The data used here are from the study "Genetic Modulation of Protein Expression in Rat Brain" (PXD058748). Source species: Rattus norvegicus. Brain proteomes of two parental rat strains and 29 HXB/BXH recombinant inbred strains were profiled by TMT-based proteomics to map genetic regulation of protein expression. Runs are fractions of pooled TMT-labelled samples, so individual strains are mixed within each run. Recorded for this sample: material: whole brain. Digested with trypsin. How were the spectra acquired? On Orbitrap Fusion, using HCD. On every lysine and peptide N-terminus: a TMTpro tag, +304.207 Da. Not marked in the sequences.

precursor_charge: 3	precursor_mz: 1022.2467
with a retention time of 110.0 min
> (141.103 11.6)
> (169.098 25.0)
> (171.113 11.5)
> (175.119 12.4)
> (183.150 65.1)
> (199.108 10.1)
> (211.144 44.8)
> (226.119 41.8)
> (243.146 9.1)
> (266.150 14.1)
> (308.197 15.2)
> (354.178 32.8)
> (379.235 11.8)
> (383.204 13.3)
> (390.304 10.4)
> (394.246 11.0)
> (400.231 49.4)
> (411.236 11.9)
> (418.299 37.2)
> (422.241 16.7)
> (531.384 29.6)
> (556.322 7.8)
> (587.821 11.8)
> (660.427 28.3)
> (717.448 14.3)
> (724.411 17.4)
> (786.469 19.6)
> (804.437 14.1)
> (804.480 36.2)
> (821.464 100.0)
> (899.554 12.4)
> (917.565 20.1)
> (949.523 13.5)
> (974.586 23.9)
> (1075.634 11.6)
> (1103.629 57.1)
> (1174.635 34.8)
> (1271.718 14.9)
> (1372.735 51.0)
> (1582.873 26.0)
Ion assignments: y1 +R at 175.119, y3 +PQ at 400.231, y5 +GV at 556.322, y7 +PA at 724.411, y8 +P at 821.464, y8^2 at 411.236, y9 +Q at 949.523, y11 +PQ at 1174.635, y11^2 at 587.821, y13 +PT at 1372.735, y15 +PL at 1582.873, b1 +L at 418.299, b2 +L at 531.384, b3 +E at 660.427, b4 +G at 717.448, b5 +S at 804.480, b6 +L at 917.565, b7 +G at 974.586, b8 +E at 1103.629, b10 +PA at 1271.718, y3-NH3 at 383.204, y8-NH3 at 804.437, b5-H2O at 786.469, b6-H2O at 899.554, a1 at 390.304, a8 at 1075.634, internal PA-CO at 141.103, internal PA at 169.098, internal LG at 171.113, internal PL-CO at 183.150, internal PT at 199.108, internal PL at 211.144, internal PQ at 226.119, internal PAP at 266.150, internal PLP at 308.197, internal PQQ at 354.178, internal PAPL at 379.235, internal PPAGV at 422.241
Top candidate: LLEGSLGEPAPLPLPTPQQPPAGVPQR via the M+1 peak - 90%
PTMs: only the fixed ones | Formula: C133[13C]7H228N34[15N]2O40 | Theoretical neutral mass: 3062.7089 Da | Matched intensity: 98% | Observed mass: 3063.718 Da (M+1 peak)